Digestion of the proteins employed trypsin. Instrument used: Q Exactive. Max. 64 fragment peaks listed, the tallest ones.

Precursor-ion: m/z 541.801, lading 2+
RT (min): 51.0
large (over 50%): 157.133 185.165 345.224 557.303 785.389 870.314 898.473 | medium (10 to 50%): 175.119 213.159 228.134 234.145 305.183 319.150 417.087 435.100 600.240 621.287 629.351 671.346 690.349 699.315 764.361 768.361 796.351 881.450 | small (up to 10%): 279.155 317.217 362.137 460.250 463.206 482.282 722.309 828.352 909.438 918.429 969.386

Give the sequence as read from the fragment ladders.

The 2+ precursor at m/z 541.801 corresponds to a neutral mass of 1081.587 Da.

Here is the y series, read from the C-terminus and starting from water plus a proton (19.018):
y1 175.119: +156.101 = R
y3 345.224: +170.105 = a mass that would fit A + V, or G + L/I
y4 460.250: +115.026 = D
y5 557.303: +97.053 = P
y6 671.346: +114.043 = N
y7 785.389: +114.043 = N
y8 898.473: +113.084 = L/I
Between the last y ion and the whole peptide (MH+): 184.12 = a mass that would fit A + L/I

The steps fix [184.12 Da]LNNPD[170.105 Da]R, where a mass stands for residues that they leave open. L = Leu or Ile.

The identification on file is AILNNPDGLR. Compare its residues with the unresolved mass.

AI weighs 184.121, for the gap of 184.12.
GL weighs 170.106, for the gap of 170.105.
Total: 1081.588 Da calculated, 1081.587 Da from the precursor.

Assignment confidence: secure, 99%
Peak assignments: 175.119 -> y1, 345.224 -> y3, 460.250 -> y4, 557.303 -> y5, 279.155 -> y5++, 671.346 -> y6, 785.389 -> y7, 898.473 -> y8, 768.361 -> y7-NH3, 881.450 -> y8-NH3, 157.133 -> a2, 228.134 -> int. LN